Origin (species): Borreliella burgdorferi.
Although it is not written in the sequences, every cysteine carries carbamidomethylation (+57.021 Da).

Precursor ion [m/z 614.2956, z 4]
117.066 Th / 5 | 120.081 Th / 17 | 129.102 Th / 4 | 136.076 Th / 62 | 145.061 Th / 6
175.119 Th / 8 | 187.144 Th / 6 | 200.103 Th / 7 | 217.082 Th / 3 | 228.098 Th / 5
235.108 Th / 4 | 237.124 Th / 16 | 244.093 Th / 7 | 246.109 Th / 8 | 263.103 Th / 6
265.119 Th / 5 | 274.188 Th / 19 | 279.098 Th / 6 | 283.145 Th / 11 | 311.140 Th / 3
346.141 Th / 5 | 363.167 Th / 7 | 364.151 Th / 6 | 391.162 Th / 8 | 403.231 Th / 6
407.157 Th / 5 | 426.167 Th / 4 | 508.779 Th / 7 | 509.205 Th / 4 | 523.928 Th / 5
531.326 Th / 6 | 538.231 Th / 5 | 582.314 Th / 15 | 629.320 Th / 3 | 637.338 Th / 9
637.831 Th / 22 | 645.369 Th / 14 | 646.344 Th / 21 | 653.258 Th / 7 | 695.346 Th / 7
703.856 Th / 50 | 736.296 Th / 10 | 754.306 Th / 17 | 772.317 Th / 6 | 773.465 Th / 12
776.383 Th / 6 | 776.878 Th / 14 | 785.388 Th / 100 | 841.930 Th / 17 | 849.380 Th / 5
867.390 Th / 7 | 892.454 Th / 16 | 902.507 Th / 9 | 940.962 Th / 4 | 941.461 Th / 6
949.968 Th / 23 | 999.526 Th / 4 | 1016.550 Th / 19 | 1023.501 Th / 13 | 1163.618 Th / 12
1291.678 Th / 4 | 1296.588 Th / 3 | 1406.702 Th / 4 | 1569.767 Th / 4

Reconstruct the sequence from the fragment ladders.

With a charge of 4+, the precursor at m/z 614.2956 amounts to 2453.153 Da as a neutral molecule.

The y-ion series, read from the C-terminus, with a start of 19.018 (water plus a proton):
y1 175.119: +156.101 = R
y2 274.188: +99.069 = V
y3 403.231: +129.043 = E
y4 531.326: +128.095 = K
y5 645.369: +114.043 = N
y6 773.465: +128.096 = K
y7 902.507: +129.042 = E
y8 1016.550: +114.043 = N
y9 1163.618: +147.068 = F
y10 1291.678: +128.060 = Q
y11 1406.702: +115.024 = perhaps D
y12 1569.767: +163.065 = Y
Going from the last y ion to the whole peptide (MH+): 884.39 = an open gap

The b ions, taken from the N-terminus, build up from a proton (1.007):
b2 145.061: +144.054 = possibly G + S (order not shown)
b3 246.109: +101.048 = T
b? 772.317: +526.208 = an open gap

b 772.317 plus y 1569.767 differs from the neutral mass plus two protons by 113.08 = L/I

Combined: [144.054]T[526.208]LY[115.024]QFNEKNKEVR. These steps give only the mass of each gap. Leu and Ile weigh the same, so both are written L.

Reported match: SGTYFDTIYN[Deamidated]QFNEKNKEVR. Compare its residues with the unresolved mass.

The gap of 144.054 is SG, calculated 144.053.
The gap of 526.208 is YFDT, calculated 526.206.
The gap of 115.024 is N[Deamidated], calculated 115.027.
Peptide mass: 2453.150 Da (calculated).

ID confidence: confident, 99%
Explained peaks:
* 117.066 = a2
* 120.081 = imm. F
* 136.076 = imm. Y
* 145.061 = b2
* 175.119 = y1
* 217.082 = DT internal
* 228.098 = b3-H2O
* 235.108 = FD-CO internal
* 237.124 = TY-CO internal
* 244.093 = N[Deamidated]Q internal
* 246.109 = b3
* 263.103 = FD internal
* 265.119 = TY internal
* 274.188 = y2
* 279.098 = YN[Deamidated] internal
* 283.145 = YF-CO internal
* 311.140 = YF internal
* 346.141 = FDT-H2O internal
* 364.151 = FDT internal
* 391.162 = b4-H2O
* 403.231 = y3
* 407.157 = YN[Deamidated]Q internal
* 426.167 = YFD internal
* 508.779 = y8(2+)
* 523.928 = y12(3+)
* 531.326 = y4
* 538.231 = b5-H2O
* 582.314 = y9(2+)
* 637.338 = y10-H2O(2+)
* 637.831 = y10-NH3(2+)
* 645.369 = y5
* 646.344 = y10(2+)
* 653.258 = b6-H2O
* 695.346 = y11-NH3(2+)
* 703.856 = y11(2+)
* 754.306 = b7-H2O
* 772.317 = b7
* 773.465 = y6
* 776.383 = y12-H2O(2+)
* 776.878 = y12-NH3(2+)
* 785.388 = y12(2+)
* 841.930 = y13(2+)
* 867.390 = b8-H2O
* 892.454 = y14(2+)
* 902.507 = y7
* 940.962 = y15-H2O(2+)
* 941.461 = y15-NH3(2+)
* 949.968 = y15(2+)
* 999.526 = y8-NH3
* 1016.550 = y8
* 1023.501 = y16(2+)
* 1163.618 = y9
* 1291.678 = y10
* 1406.702 = y11
* 1569.767 = y12